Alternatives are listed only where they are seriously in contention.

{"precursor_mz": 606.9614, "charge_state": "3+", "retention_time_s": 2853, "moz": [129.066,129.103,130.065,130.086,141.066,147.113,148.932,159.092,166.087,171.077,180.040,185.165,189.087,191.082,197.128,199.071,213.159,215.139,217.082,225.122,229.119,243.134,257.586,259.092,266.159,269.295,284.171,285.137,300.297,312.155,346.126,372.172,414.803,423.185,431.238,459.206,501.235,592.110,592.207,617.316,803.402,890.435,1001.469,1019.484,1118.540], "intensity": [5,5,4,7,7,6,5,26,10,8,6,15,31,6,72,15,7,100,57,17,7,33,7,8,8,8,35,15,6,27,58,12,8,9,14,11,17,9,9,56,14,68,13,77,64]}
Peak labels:
ion	m/z
y1	147.113
y2	284.171
y3	431.238
y4	617.316
y5	803.402
y6	890.435
y7	1019.484
y8	1118.540
b2	243.134
b4	459.206
y1-H2O	129.103
y1-NH3	130.086
y2-H2O	266.159
y7-H2O	1001.469
y7-H2O^2+	501.235
b2-H2O	225.122
b3-H2O	312.155
a2	215.139
internal LV-CO	185.165
internal SE-CO	189.087
internal SE-H2O	199.071
internal LV	213.159
internal SE	217.082
internal VE	229.119
internal EE	259.092
internal FH	285.137
internal SEE	346.126
immonium W	159.092
Ranked matches:
1. ELSEELVESWWFHK - near certain
Mods: none
Elemental formula: C86H119N19O25
Calculated mass: 1817.8625 Da
Source protein: Protein disulfide isomerase CRELD1 (CRELD1, Q96HD1)
Precursor neutral mass: 1817.862 Da
Order not fixed by the main ion series: E1-L2, S3-E4, E5-L6

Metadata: Material from Homo sapiens was analysed. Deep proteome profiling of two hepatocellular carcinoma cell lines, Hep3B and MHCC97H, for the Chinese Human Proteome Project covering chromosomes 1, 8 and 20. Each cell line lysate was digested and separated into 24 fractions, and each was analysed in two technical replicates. Conditions of this sample: run type: fraction series; strain: Hep3B; material: cells; health: hepatocellular carcinoma; method: Q Exactive, data-dependent LC-MS/MS; fraction: fraction 8. Fragmented by HCD.